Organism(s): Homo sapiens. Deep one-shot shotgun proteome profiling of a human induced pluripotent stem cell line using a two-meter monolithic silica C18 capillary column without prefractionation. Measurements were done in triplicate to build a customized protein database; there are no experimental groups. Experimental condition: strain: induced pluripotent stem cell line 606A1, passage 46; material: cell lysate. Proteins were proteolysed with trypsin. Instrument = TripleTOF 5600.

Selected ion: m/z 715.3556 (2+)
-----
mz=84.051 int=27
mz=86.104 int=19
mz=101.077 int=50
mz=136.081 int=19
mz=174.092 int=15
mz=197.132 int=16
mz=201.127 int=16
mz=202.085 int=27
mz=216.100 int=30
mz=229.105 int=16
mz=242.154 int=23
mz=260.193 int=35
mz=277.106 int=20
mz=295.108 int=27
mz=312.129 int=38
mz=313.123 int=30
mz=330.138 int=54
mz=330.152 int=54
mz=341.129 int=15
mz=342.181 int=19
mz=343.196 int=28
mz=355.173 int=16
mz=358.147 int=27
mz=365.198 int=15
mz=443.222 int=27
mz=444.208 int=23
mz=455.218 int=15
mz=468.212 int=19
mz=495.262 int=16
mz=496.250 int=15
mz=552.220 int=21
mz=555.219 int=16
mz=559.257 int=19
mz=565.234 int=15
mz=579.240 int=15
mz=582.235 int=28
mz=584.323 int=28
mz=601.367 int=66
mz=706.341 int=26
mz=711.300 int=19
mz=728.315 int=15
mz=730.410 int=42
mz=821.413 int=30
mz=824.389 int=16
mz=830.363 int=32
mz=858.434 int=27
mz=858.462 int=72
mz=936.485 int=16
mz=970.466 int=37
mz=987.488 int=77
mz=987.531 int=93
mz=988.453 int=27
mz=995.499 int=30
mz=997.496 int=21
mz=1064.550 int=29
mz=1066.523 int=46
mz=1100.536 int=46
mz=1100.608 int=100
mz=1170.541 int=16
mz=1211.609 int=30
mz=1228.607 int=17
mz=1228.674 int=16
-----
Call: NSQLEQENNLLK, very strong
Chemical formula: C59H100N18O23; Calculated mass: 1428.7209 Da; Intensity explained: 30%; Bonds covered: 7 of 11; Taxon: Homo sapiens
Marked peaks: y2 at 260.193 | y5 at 601.367 | y6 at 730.410 | y7 at 858.462 | y9 at 1100.608 | y10 at 1228.674 | b2 at 202.085 | b3 at 330.138 | b4 at 443.222 | b10 at 1170.541 | y8-NH3 at 970.466 | y10-NH3 at 1211.609 | b3-H2O at 312.129